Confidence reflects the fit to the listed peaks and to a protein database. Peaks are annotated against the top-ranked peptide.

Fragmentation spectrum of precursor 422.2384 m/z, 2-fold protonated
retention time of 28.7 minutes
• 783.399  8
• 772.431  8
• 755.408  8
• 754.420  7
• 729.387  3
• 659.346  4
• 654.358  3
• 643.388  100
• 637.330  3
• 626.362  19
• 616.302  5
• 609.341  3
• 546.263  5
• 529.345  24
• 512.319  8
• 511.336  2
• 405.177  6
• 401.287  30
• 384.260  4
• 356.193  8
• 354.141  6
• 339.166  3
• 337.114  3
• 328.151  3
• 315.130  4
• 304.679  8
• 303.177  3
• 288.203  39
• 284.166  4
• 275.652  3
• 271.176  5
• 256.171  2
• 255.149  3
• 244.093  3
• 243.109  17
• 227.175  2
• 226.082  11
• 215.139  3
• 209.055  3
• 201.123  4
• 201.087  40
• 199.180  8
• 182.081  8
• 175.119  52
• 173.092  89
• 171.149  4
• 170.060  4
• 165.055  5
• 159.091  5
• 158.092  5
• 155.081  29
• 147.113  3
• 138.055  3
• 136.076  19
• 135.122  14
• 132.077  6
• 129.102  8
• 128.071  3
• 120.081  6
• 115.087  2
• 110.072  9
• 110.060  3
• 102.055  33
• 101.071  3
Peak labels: 175.119 [y_1 +R], 288.203 [y_2 +L], 401.287 [y_3 +I], 529.345 [y_4 +Q], 643.388 [y_6 +GG], 772.431 [y_7 +E], 201.087 [b_2 +AE], 315.130 [b_4 +GG], 158.092 [y_1-NH3], 271.176 [y_2-NH3], 384.260 [y_3-NH3], 511.336 [y_4-H2O], 512.319 [y_4-NH3], 626.362 [y_6-NH3], 754.420 [y_7-H2O], 755.408 [y_7-NH3], 173.092 [a_2], 199.180 [internal IL-CO], 226.082 [internal EGG-H2O], 227.175 [internal IL], 243.109 [internal GGQ], 244.093 [internal EGG], 356.193 [internal GGQI], 101.071 [immonium Q], 102.055 [immonium E]
Possible sequences:
1) AEGGQILR 99%
PTMs: none; Formula: C35H62N12O12; Theoretical neutral mass: 842.4610 Da; Precursor error: +1.5 ppm; Intensity explained: 71%; Bonds covered: 6 of 7; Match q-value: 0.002; Source protein: Sorting nexin-16 (Snx16, Q8C080); Residues: 288-295; Protein's organism: Mus musculus; Measured neutral mass: 842.462 Da; Order not fixed by the main ion series: none

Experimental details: Organism(s): Mus musculus. Digestion: trypsin. Fragmentation by HCD.